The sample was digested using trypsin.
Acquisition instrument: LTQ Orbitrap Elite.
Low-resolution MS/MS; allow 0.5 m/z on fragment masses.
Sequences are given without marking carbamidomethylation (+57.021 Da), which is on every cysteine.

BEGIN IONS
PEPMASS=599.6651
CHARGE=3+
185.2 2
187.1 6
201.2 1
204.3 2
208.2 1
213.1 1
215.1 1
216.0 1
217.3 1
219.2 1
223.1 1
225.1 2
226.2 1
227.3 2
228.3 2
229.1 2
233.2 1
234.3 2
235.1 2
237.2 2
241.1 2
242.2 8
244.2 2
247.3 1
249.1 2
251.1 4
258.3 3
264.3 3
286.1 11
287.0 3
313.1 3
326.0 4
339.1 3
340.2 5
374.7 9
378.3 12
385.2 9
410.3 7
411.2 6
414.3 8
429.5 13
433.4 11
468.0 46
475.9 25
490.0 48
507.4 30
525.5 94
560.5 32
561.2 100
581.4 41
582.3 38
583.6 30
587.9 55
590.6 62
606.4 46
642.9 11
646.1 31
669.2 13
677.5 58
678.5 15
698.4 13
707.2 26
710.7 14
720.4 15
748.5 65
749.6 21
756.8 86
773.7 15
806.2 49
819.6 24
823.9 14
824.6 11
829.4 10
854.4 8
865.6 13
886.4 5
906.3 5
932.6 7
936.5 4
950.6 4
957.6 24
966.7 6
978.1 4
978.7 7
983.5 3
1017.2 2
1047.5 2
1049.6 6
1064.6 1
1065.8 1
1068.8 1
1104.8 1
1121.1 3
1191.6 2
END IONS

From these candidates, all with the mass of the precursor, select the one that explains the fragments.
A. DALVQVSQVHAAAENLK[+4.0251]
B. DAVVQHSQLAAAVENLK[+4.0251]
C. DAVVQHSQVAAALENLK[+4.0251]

B, DAVVQHSQLAAAVENLK[+4.0251]. For the b and y ions, the match counts are 11 for A, 31 for B and 17 for C.

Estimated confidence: 99%
Explained peaks: b11^2 (561.2), b10^2 (525.5), y14^2 (756.8), y7 (748.5), y6 (677.5), y15^2 (806.2), b9^2 (490.0), y5 (606.4), b13^2 (646.1), y4 (507.4), y13^2 (707.2), y8 (819.6), y7 isotope (749.6), y6 isotope (678.5), b7-NH3 (720.4), b14^2 (710.7), b16^2 (823.9), b8 (865.6), y3 (378.3), y12^2 (642.9), b8^2 (433.4), b3 (286.1), y7^2 (374.7), b4 (385.2), y8^2 (410.3), y9 (932.6), b2 (187.1), b10 (1049.6), y2 (264.3), a3 (258.3)